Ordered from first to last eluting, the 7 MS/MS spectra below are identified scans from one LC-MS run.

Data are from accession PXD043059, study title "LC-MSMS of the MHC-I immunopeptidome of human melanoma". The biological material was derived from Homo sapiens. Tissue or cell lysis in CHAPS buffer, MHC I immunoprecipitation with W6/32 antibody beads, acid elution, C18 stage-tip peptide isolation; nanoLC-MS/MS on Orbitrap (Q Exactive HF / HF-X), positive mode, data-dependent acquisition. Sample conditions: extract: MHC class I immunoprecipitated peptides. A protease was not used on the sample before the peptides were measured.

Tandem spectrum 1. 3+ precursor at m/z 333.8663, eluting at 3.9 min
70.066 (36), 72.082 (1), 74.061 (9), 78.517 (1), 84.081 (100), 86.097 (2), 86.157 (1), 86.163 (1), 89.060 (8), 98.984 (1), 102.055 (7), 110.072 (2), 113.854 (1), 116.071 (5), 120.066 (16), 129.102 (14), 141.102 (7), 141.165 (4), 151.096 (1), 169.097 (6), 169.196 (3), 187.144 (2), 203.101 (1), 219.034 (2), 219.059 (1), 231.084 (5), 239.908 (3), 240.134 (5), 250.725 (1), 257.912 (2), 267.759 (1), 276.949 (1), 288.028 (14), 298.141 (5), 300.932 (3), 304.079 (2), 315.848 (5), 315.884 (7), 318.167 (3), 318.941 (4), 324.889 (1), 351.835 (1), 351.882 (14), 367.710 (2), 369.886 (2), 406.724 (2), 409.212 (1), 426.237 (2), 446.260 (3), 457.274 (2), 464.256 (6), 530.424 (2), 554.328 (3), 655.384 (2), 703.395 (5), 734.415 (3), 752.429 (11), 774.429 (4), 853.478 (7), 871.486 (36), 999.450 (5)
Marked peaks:
70.066	imm(P)
74.061	imm(T)
84.081	imm(K-NH3)
102.055	y1-H2O
120.066	y1
203.101	y2-H2O
298.141	PAE internal
318.167	y3
409.212	b4-NH3
426.237	b4
446.260	y4
457.274	AEKK internal
554.328	b5
703.395	y6
774.429	y7
853.478	y8-H2O
871.486	y8
Peptide: KPAEKKPTT, probability 99%

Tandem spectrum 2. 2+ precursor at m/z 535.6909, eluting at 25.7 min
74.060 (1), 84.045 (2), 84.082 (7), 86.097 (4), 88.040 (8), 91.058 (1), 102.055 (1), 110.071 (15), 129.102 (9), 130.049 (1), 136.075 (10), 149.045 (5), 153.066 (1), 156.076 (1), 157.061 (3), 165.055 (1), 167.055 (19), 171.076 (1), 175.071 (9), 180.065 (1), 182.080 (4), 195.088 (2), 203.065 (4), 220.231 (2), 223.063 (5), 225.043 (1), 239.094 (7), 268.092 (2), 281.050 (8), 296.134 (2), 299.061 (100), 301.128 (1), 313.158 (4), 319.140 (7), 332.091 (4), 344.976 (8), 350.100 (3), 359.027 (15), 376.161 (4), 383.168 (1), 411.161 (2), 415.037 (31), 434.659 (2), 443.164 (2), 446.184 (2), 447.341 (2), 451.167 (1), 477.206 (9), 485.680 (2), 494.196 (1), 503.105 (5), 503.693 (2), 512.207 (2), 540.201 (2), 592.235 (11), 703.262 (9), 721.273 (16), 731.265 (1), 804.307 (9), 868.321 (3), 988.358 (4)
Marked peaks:
74.060	imm(T)
84.045	imm(E-H2O)
88.040	a1
102.055	imm(E)
110.071	imm(H)
136.075	imm(Y)
175.071	a2
182.080	y1
203.065	b2
296.134	TGH internal
301.128	y2-H2O
319.140	y2
332.091	b3-H2O
350.100	b3
376.161	y3
411.161	DTGH internal
434.659	y7(2+)
477.206	y4
592.235	y5
703.262	y6-H2O
721.273	y6
804.307	y7-CH4SO
868.321	y7
Peptide: DSM[Oxidation]EDTGHY, probability 99%

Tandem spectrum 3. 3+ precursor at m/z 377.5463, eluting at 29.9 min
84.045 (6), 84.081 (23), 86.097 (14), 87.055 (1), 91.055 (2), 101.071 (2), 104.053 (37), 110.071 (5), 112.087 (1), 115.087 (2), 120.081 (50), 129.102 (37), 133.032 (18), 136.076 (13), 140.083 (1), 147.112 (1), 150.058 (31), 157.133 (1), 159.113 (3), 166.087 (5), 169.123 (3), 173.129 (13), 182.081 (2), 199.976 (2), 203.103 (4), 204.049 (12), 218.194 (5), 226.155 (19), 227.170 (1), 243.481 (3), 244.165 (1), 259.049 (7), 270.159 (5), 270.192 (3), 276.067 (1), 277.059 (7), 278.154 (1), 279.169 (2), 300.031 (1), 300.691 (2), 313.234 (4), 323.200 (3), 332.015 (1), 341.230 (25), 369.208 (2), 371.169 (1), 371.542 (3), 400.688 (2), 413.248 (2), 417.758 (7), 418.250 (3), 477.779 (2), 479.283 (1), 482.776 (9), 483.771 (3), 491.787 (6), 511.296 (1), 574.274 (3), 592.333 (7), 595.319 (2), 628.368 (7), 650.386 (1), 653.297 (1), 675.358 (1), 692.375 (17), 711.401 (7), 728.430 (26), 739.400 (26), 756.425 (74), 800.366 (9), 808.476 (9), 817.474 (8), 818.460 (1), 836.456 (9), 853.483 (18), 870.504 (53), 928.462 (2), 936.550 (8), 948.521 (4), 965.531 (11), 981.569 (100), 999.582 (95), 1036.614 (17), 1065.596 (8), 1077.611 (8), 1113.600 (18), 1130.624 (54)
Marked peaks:
84.045	imm(Q-NH3)
84.081	imm(K-NH3)
101.071	imm(Q)
104.053	imm(M)
112.087	imm(R-NH3)
120.081	imm(F)
150.058	y1
270.159	b4-H2O(2+)
278.154	y2
279.169	b4(2+)
371.542	precursor-H2O(3+)
482.776	b8-NH3(2+)
483.771	y8-NH3(2+)
628.368	b5
728.430	a6
739.400	b6-NH3
756.425	b6
836.456	b7-NH3
853.483	b7
981.569	b8
1130.624	precursor
Peptide: FPRRAQPKM, probability 95%
Probably mixed in: SLKPEHRDF, charge 3, m/z 376.86; its peaks: y1 166.087, y4 574.274, b6 692.375, y6 800.366, y7 928.462

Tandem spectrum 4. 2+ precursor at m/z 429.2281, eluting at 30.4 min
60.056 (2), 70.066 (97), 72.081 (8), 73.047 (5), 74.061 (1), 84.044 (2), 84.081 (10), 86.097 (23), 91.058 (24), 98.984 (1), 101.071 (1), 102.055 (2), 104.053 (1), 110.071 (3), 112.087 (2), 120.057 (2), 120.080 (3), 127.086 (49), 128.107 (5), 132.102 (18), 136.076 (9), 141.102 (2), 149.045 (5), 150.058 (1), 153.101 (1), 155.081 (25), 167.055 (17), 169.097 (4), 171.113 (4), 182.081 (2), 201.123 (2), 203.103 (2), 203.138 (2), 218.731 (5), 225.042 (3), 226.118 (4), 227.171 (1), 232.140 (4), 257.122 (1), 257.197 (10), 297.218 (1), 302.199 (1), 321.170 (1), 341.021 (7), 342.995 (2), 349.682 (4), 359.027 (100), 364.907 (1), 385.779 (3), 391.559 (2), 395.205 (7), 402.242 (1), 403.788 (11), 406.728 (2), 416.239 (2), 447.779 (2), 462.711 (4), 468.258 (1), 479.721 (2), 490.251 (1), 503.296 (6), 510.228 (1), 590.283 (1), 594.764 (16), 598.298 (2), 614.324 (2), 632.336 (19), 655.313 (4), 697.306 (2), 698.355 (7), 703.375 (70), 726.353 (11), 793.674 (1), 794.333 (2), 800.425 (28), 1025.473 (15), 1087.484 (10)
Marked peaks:
70.066	imm(P)
84.044	imm(E-H2O)
86.097	imm(L/I)
102.055	imm(E)
112.087	imm(R-NH3)
127.086	a2
132.102	y1
141.102	PA-CO internal
155.081	b2
169.097	PA internal
203.138	y2
226.118	b3
503.296	y5
598.298	b6
614.324	y6-H2O
632.336	y6
655.313	b7
698.355	a8
703.375	y7
726.353	b8
800.425	y8
Peptide: GPAERSGAL, probability 99%

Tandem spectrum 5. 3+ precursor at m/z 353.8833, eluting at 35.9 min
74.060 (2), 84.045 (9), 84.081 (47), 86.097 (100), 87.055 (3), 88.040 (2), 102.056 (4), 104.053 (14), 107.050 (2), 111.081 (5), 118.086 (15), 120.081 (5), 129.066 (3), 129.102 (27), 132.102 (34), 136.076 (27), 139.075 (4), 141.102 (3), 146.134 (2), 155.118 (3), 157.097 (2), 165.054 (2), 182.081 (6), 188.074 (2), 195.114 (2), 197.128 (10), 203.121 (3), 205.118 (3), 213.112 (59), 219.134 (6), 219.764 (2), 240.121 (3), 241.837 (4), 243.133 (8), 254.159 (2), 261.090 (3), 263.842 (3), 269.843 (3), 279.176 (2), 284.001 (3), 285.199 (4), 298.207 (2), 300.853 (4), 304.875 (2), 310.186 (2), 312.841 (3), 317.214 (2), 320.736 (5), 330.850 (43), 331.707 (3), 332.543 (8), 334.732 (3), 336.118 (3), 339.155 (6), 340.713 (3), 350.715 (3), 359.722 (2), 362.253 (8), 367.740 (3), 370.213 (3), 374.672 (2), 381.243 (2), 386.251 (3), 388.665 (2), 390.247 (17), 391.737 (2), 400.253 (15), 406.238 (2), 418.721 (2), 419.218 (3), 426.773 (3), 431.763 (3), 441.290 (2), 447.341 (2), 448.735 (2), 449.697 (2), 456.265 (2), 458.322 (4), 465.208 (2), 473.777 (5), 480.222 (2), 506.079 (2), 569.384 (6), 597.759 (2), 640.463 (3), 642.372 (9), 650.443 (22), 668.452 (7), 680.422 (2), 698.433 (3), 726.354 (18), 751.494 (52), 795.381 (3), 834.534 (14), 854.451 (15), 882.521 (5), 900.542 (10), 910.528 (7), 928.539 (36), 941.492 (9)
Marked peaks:
84.045	imm(E-H2O)
84.081	imm(K-NH3)
86.097	imm(L/I)
102.056	imm(E)
104.053	imm(M)
129.102	a2
132.102	y1
157.097	b2
243.133	y2-H2O
285.199	b5(2+)
334.732	b6(2+)
391.737	b7-NH3(2+)
400.253	b7(2+)
441.290	b4
456.265	b8-NH3(2+)
569.384	b5
640.463	a6
650.443	b6-H2O
668.452	b6
900.542	a8
910.528	b8-H2O
928.539	b8
Peptide: GVRKKVMEL, probability 99%

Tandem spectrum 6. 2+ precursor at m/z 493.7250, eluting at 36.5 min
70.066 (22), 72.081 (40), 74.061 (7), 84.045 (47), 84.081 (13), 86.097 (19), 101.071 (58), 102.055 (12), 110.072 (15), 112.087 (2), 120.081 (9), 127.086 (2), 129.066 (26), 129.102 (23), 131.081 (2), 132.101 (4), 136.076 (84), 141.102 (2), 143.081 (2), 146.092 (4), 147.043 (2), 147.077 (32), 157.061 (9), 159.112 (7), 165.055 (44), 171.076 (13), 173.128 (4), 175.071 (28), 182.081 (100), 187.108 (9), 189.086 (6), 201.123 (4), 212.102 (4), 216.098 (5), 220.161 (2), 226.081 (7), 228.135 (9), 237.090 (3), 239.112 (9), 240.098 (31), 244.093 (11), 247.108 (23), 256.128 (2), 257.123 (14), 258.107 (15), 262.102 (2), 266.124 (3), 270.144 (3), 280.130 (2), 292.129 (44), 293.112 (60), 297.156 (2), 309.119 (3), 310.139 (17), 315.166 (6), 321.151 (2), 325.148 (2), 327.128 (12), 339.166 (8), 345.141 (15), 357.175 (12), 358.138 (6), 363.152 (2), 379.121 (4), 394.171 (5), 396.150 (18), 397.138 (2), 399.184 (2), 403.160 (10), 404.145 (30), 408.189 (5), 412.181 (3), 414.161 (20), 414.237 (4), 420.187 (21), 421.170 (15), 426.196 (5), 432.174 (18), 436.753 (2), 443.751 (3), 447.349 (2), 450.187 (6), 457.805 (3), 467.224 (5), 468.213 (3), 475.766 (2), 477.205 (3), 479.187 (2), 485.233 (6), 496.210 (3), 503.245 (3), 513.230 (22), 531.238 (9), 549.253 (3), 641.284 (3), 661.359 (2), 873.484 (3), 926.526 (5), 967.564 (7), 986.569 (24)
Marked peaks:
72.081	imm(V)
74.061	imm(T)
84.045	imm(Q-NH3)
101.071	imm(Q)
136.076	imm(Y)
147.077	a2
157.061	b2-H2O
175.071	b2
182.081	y1
244.093	b3-H2O
262.102	b3
292.129	y2-H2O
293.112	y2-NH3
297.156	SVQ-H2O internal
310.139	y2
315.166	SVQ internal
345.141	b4-H2O
363.152	b4
420.187	y3-H2O
421.170	y3-NH3
432.174	b5-H2O
450.187	b5
531.238	b6-H2O
549.253	b6
Peptide: SSSTSVQQY, probability 99%

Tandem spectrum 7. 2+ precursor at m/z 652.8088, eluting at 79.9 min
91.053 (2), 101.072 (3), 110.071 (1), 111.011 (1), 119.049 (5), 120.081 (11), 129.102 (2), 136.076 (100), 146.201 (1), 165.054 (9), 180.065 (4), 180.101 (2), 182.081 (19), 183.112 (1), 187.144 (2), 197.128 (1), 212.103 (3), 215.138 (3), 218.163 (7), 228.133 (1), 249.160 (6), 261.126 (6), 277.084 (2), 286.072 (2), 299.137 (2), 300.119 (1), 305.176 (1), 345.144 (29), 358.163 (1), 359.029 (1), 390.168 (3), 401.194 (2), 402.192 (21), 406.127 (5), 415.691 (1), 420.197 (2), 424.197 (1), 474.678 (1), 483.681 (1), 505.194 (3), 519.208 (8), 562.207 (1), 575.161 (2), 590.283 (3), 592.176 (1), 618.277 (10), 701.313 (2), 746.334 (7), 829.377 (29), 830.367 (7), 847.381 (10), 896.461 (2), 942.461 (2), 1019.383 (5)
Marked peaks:
101.072	imm(Q)
136.076	imm(Y)
182.081	y1
187.144	TL-CO internal
197.128	b2-CH4SO
215.138	TL internal
228.133	VQ internal
261.126	b2
277.084	M[Oxidation]E internal
345.144	y2
390.168	b3
406.127	M[Oxidation]EE internal
505.194	M[Oxidation]EEV internal
519.208	b4
590.283	a5
618.277	b5
746.334	b6
829.377	b7-H2O
830.367	b7-NH3
847.381	b7
942.461	b8-H2O
Peptide: LM[Oxidation]EEVQTLYY, probability 99%